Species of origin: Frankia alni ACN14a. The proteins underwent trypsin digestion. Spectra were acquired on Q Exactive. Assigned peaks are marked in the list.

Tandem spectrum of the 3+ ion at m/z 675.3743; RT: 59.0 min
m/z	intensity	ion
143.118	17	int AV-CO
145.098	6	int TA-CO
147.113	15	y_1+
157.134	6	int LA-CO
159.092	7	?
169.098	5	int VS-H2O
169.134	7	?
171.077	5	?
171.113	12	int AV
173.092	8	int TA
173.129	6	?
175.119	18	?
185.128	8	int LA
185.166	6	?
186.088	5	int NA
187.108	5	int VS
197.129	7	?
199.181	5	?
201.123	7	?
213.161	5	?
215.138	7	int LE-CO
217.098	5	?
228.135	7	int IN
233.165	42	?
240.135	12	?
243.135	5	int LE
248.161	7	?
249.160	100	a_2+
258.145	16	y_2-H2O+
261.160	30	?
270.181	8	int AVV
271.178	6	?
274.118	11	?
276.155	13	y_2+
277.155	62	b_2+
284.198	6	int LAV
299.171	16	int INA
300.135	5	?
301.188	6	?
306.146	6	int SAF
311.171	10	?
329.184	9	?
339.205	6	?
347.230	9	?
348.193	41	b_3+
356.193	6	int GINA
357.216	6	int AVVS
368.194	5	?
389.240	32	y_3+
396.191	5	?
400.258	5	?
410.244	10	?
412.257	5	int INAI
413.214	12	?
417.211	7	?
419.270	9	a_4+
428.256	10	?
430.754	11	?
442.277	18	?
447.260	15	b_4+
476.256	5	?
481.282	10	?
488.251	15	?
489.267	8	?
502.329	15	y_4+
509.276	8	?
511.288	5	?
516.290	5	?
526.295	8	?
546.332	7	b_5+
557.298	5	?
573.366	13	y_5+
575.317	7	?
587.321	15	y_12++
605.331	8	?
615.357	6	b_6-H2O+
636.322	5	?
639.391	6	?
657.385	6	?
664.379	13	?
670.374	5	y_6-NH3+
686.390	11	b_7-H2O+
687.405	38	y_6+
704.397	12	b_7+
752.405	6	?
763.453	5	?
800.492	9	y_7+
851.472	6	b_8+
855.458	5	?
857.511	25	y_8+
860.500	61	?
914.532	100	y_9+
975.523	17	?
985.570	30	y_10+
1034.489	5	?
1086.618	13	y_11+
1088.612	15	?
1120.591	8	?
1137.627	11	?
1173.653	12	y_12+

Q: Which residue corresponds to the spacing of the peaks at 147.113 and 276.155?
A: gap=129.042; residue=glutamate (E); residue mass=129.043

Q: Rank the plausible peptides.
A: YLAVVSAFSTAGGINAILEK, probability 0.99

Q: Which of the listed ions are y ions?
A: y1, y2, y3, y4, y5, y6, y7, y8, y9, y10, y11 and y12.

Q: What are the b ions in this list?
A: b2, b3, b4, b5, b7 and b8.

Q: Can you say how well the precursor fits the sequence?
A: Theoretical m/z 675.3736; mass error +1.0 ppm.